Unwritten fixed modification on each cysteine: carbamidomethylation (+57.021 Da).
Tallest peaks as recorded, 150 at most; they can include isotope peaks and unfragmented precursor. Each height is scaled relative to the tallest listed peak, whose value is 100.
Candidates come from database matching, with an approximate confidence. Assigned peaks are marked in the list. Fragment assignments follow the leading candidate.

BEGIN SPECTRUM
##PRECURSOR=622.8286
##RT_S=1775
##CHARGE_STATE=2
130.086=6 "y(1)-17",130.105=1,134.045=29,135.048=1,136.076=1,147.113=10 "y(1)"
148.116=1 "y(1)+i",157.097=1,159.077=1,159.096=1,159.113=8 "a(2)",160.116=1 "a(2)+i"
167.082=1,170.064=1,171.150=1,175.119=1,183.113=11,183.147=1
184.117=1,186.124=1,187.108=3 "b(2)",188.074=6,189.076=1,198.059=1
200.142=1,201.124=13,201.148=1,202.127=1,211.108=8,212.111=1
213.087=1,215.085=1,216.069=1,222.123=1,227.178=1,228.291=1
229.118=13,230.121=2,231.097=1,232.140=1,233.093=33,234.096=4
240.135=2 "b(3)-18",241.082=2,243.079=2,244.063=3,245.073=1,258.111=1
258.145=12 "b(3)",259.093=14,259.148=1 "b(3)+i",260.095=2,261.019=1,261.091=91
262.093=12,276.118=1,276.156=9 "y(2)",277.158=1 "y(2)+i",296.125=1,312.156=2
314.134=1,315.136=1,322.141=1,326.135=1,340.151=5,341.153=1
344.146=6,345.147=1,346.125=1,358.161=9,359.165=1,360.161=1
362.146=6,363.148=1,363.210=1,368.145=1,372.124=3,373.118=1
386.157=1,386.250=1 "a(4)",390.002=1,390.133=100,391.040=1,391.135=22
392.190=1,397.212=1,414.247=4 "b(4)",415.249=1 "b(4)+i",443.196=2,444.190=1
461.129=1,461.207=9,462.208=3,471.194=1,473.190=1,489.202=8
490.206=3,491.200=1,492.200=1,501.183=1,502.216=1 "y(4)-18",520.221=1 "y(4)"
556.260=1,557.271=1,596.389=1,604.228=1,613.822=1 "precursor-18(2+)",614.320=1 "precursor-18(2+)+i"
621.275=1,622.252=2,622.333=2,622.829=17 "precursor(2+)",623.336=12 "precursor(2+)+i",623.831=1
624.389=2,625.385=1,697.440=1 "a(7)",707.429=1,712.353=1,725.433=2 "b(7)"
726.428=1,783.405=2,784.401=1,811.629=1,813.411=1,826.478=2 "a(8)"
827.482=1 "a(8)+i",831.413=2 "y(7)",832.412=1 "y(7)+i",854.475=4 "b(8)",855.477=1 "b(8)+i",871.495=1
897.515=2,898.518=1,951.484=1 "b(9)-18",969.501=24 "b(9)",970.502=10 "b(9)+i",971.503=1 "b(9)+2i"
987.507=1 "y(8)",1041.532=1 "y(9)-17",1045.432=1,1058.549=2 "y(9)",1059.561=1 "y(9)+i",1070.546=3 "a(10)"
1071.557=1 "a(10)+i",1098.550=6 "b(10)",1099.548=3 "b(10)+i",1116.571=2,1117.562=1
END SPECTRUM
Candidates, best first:
- SVARPITEDEK [0.99]
Mods: none
Chemical formula: C52H89N15O20
Calculated monoisotopic mass: 1243.6408 Da
Precursor mass error: +1.5 ppm
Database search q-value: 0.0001
Protein's organism: Bombyx mori
Precursor neutral mass: 1243.643 Da

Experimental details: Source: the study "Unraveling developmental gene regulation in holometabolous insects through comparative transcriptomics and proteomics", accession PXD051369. This sample is of Bombyx mori origin. The protease here was trypsin. Acquisition details: instrument Orbitrap Exploris 480, fragmentation HCD.